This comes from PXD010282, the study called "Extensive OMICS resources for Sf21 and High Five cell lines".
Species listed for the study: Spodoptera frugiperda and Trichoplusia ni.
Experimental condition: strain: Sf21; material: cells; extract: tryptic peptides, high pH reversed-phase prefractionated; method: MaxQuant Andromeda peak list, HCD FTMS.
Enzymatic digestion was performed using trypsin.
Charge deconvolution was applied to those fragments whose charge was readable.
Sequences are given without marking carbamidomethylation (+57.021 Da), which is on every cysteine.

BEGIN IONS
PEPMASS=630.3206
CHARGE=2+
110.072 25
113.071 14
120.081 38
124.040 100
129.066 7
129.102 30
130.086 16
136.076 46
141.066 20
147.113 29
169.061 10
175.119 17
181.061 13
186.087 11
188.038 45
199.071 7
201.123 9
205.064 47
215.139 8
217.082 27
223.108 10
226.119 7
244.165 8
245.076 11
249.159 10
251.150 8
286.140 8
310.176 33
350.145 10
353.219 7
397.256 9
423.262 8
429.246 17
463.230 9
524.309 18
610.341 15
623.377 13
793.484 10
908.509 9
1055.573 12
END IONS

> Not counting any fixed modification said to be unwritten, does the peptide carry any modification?
Yes, record oxidation on M2.

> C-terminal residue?
Lysine (K).

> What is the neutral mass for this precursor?
1258.627 Da, obtained as 2 × (m/z − 1.00728).

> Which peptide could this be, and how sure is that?
GM(+15.99)FDGIVTIYK
Probability: 99%
Next best: none in contention

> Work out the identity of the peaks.
y1 +K (147.113), y2 +Y (310.176), y3 +I (423.262), y4 +T (524.309), y5 +V (623.377), y7 +GI (793.484), y8 +D (908.509), y9 +F (1055.573), b2 +GM(+15.99) (205.064), y1-H2O (129.102), y1-NH3 (130.086), b2-CH4SO (141.066), internal DGI (286.140), imm. F (120.081), imm. Y (136.076)

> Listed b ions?
b2.

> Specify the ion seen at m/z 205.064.
Ion: b2. m/z: 205.064. Corresponds to the first 2 residues (GM), charge 1+.

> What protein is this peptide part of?
Solute carrier family 25 member 35 isoform X2 (LOC118266749, A0A9R0D0J5, Spodoptera frugiperda), residues 148 to 158; it is shared, with other genes numbering 1.